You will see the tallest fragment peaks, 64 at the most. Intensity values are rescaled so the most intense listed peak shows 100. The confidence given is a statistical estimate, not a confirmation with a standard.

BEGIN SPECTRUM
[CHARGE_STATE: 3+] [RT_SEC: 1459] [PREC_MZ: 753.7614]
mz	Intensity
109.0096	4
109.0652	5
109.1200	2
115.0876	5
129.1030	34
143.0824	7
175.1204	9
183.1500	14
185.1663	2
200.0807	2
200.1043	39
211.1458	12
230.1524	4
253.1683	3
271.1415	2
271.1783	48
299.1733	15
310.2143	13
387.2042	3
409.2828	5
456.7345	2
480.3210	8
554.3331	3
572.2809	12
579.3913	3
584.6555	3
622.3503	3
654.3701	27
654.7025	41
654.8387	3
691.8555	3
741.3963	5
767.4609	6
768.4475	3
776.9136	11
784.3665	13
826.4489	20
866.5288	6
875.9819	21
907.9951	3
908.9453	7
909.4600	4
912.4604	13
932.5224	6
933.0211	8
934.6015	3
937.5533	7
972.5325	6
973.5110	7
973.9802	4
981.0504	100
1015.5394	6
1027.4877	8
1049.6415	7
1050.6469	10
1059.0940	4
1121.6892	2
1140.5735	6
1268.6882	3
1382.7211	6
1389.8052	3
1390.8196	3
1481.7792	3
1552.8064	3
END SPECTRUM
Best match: AAGVPIVVAVNKIDKPDANPDR
Match confidence: 0.99
Modified residues: none
Explained intensity: 66%
Cleavages seen: 16 of 21
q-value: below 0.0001
Observed mass: 2258.262 Da
Stretches of unproven order: N11-K12, P16-D17, A18-N19, P20-D21
Peak identities: a2 (115.0876), b2 (143.0824), y1 (175.1204), PI-CO internal (183.1500), b3 (200.1043), PI internal (211.1458), a4 (271.1783), b4 (299.1733), VPI internal (310.2143), y3 (387.2042), VPIV internal (409.2828), y8 2+ (456.7345), PIVVA internal (480.3210), y5 (572.2809), PIVVAV internal (579.3913), y12 2+ (691.8555), y13 2+ (741.3963), y14 2+ (776.9136), y7 (784.3665), y15 2+ (826.4489), y16 2+ (875.9819), y8 (912.4604), y17 2+ (932.5224), y17 2+ M+1 (933.0211), y18-NH3 2+ (972.5325), y18 2+ (981.0504), y9 (1027.4877), y20 2+ (1059.0940), y10 (1140.5735), y12 (1382.7211), y13 (1481.7792), y14 (1552.8064)
Probably mixed in: TKTDMTAFNQALAVGRPPNVK (3+), giving b2 (230.1524), y5 (554.3331), y7 (767.4609), y8 (866.5288), y10 (1050.6469), y11 (1121.6892)

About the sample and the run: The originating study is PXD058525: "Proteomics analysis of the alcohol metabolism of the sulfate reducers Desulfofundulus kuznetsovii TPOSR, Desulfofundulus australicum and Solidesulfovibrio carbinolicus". The sample: material: cells; genotype: wild type; treatment: electron donor: ethanol; dose: 20 mM; medium: sulfate basal medium with cobalt and vitamin B12; time: mid-exponential phase. Proteins were digested with trypsin. The fragmentation method was HCD, and the measurements were made on Orbitrap Exploris 480.